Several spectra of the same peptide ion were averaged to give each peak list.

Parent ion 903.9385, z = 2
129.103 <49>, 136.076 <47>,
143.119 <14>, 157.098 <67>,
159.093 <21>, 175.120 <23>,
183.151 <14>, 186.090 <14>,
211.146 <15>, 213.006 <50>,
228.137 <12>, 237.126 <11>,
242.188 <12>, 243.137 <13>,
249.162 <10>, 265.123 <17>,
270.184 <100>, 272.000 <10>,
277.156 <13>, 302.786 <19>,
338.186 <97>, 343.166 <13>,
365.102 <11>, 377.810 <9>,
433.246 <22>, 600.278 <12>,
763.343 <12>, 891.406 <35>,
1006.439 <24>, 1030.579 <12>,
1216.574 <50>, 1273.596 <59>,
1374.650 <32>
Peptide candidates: {"[Carbamyl]-IIYTGPIDQYFDYR": "99%"}
Monoisotopic mass: 1805.8625 Da | Explained intensity: 78% | Source protein: UDP-galactopyranose mutase (glf, P37747) | Protein positions: 227-240 | Residues whose order the peaks leave open: P6-I7, F11-D12
Fragment assignments: a(1) at 129.103, imm Y at 136.076, b(1) at 157.098, y(1) at 175.120, internal PI-CO at 183.151, internal PI at 211.146, internal YT-CO at 237.126, a(2) at 242.188, internal IY-CO at 249.162, internal YT at 265.123, b(2) at 270.184, internal IY at 277.156, y(2) at 338.186, b(3) at 433.246, y(4) at 600.278, y(5) at 763.343, y(6) at 891.406, y(7) at 1006.439, y(9) at 1216.574, y(10) at 1273.596, y(11) at 1374.650

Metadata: Species sampled: Escherichia coli. Fragmentation was carried out by HCD.